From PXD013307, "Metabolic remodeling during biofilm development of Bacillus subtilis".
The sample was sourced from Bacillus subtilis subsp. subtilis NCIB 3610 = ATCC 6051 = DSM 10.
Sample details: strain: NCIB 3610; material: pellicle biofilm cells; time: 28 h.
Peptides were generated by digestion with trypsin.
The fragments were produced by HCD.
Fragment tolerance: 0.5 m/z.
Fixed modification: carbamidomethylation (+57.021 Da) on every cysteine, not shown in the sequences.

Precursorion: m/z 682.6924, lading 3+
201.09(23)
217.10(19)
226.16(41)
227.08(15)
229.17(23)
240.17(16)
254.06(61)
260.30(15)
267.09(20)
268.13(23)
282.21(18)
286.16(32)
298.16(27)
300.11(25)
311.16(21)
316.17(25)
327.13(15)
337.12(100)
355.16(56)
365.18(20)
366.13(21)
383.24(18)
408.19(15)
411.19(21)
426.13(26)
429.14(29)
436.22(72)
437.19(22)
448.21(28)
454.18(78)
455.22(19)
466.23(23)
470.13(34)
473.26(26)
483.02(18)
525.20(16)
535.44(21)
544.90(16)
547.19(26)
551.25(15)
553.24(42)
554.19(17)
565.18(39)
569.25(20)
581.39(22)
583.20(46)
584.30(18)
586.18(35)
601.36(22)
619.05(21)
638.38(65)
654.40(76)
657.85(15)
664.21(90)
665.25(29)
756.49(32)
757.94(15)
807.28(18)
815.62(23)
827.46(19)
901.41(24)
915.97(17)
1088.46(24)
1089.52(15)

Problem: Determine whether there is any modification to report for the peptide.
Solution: No, none.

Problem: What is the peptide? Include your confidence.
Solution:
#1 DTSIDSLILGCTHYPILK, very high, 99%

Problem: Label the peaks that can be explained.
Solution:
217.10	b2
260.30	y2
286.16	b3-H2O
355.16	y3-H2O
436.22	y7 2+
470.13	y4
544.90	y9 2+
601.36	y10 2+ or b6-H2O
657.85	y11 2+
757.94	y13 2+
815.62	y14 2+
827.46	b8-H2O
915.97	y16 2+
1088.46	y9
1089.52	y9 iso1